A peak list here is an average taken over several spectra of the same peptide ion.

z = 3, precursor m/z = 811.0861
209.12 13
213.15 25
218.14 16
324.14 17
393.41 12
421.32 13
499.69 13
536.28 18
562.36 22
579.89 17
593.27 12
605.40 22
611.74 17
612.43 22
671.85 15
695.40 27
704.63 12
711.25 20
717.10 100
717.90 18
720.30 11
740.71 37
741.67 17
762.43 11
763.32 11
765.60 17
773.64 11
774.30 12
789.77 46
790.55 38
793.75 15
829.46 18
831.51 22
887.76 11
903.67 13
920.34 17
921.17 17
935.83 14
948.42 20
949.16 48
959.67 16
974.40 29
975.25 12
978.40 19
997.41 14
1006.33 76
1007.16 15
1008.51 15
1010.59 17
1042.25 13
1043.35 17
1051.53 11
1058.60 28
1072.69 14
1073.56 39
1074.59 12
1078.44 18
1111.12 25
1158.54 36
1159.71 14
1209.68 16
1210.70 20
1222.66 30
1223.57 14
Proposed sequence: LVAHDGPVLGLHPM(ox)FGPDSGSLAK [99%]
Mods: oxidation on M14
Share of listed intensity explained: 44%
Organism: Escherichia coli
What each peak is:
209.12 13 n/a
213.15 25 b2
218.14 16 y2
324.14 17 n/a
393.41 12 n/a
421.32 13 b4
499.69 13 n/a
536.28 18 b5
562.36 22 y6
579.89 17 n/a
593.27 12 b6
605.40 22 b12^2
611.74 17 y12^2
612.43 22 n/a
671.85 15 n/a
695.40 27 n/a
704.63 12 n/a
711.25 20 n/a
717.10 100 y21^3
717.90 18 n/a
720.30 11 n/a
740.71 37 y22^3
741.67 17 n/a
762.43 11 n/a
763.32 11 n/a
765.60 17 y15^2
773.64 11 n/a
774.30 12 y8
789.77 46 n/a
790.55 38 n/a
793.75 15 n/a
829.46 18 b16^2
831.51 22 y9
887.76 11 n/a
903.67 13 n/a
920.34 17 y18^2
921.17 17 n/a
935.83 14 b18^2
948.42 20 y19^2
949.16 48 n/a
959.67 16 b10
974.40 29 n/a
975.25 12 n/a
978.40 19 y10
997.41 14 n/a
1006.33 76 y20^2
1007.16 15 n/a
1008.51 15 n/a
1010.59 17 n/a
1042.25 13 b21-H2O^2
1043.35 17 n/a
1051.53 11 n/a
1058.60 28 n/a
1072.69 14 b11
1073.56 39 n/a
1074.59 12 n/a
1078.44 18 n/a
1111.12 25 n/a
1158.54 36 n/a
1159.71 14 n/a
1209.68 16 b12
1210.70 20 n/a
1222.66 30 y12
1223.57 14 y12+i

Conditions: Species: Escherichia coli. The experiment used HCD for fragmentation. The fragment scans are low resolution (about ±0.5 m/z).